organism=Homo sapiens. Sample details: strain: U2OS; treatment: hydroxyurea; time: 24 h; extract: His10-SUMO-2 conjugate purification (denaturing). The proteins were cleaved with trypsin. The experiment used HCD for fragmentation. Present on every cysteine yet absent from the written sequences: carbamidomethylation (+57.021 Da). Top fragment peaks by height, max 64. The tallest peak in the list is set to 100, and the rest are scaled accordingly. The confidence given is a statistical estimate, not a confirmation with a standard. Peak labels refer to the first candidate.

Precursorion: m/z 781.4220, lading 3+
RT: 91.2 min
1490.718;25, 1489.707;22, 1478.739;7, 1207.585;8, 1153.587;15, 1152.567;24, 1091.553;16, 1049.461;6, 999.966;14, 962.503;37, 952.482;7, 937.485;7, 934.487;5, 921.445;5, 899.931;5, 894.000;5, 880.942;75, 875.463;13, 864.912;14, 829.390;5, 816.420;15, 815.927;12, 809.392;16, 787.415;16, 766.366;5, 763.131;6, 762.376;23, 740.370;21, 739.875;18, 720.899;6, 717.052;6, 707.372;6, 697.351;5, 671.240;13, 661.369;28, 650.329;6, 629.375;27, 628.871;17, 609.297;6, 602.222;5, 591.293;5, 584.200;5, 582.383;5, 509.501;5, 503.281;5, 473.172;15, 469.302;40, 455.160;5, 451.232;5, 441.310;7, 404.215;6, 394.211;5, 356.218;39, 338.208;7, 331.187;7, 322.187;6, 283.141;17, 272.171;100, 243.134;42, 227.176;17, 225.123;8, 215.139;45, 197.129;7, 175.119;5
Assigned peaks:
y1 +R	175.119
y2 +P	272.171
y7	809.392
y10 +PVF	1152.567
y13 +PQT	1478.739
y13++	739.875
y16++ +PGQ	880.942
y17++ +L	937.485
b2 +EL	243.134
b3 +L	356.218
b4 +L	469.302
b5 +L	582.383
b2-H2O	225.123
b3-H2O	338.208
a2	215.139
a4	441.310
internal PV	197.129
internal LL	227.176
internal PGQ	283.141
internal PGQPQT	609.297
Likeliest peptide: ELLLLPGQPQTPVFPSTHDPR - very likely
Chemical formula: C107H168N28O31
Mass error: +0.5 ppm
Bond coverage: 9 of 20
From protein: Histone-lysine N-methyltransferase SETD1B (SETD1B, Q9UPS6)
Location: 1548-1568
Protein's organism: Homo sapiens
Precursor neutral mass: 2341.244 Da